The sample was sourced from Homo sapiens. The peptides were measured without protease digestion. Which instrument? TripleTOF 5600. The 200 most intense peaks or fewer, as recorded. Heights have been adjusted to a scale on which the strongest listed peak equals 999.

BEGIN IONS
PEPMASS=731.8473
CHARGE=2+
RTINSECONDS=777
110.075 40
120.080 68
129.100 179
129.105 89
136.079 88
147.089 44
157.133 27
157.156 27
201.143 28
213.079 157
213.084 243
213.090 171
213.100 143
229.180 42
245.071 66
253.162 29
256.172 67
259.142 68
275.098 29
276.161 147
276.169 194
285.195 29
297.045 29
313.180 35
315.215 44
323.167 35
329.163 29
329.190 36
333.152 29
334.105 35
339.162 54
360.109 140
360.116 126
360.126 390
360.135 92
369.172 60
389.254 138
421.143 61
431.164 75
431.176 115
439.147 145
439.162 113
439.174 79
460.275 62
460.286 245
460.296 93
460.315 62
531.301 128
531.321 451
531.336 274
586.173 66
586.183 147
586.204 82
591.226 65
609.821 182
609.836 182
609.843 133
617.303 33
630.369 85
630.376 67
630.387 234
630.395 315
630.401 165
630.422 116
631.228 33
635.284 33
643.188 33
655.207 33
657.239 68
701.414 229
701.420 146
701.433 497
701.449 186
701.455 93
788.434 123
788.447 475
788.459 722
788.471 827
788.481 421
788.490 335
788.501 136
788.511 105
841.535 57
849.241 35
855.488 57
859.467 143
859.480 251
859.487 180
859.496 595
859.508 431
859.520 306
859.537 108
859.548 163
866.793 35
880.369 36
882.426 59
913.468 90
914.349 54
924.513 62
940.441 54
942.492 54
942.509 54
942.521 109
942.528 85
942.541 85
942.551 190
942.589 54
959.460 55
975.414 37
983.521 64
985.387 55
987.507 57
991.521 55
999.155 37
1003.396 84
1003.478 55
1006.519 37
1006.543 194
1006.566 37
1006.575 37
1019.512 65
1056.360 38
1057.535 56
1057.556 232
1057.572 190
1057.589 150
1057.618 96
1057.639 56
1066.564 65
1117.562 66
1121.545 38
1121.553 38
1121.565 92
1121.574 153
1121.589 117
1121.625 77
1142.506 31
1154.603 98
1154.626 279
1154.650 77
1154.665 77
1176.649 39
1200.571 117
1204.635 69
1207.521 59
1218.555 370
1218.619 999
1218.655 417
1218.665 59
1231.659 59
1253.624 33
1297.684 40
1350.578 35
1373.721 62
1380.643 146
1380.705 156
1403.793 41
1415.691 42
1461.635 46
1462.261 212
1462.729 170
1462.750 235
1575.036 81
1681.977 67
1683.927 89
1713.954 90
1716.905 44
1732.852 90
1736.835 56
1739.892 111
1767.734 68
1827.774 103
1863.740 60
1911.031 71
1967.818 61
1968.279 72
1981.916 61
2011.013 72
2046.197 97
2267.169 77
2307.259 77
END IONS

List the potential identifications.
EDPDM[+15.9949]ASAVAAIRT
Estimated probability: 99%
Other possibilities: none found

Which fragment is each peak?
276.169: y2
389.254: y3
460.286: y4
531.321: y5
630.395: y6
701.433: y7
788.459: y8
859.496: y9
1006.543: y10
1121.565: y11
1218.619: y12
609.821: y12^2+
1003.396: b10
259.142: y2-NH3
942.541: y10-CH4SO
1057.572: y11-CH4SO
1154.626: y12-CH4SO
439.147: b4-H2O
586.183: b5-H2O
914.349: b9-H2O
985.387: b10-H2O
975.414: a10
334.105: int. DM[+15.9949]A
360.126: int. PDM[+15.9949]
421.143: int. DM[+15.9949]AS
431.164: int. PDM[+15.9949]A

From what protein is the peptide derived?
Translation initiation factor eIF2B subunit alpha (EIF2B1, Q14232), residues 16 to 29.

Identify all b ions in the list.
b10.

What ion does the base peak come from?
m/z 1218.619 represents y12, namely the last 12 residues (PDMASAVAAIRT), charge 1+.

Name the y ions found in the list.
y2, y3, y4, y5, y6, y7, y8, y9, y10, y11 and y12.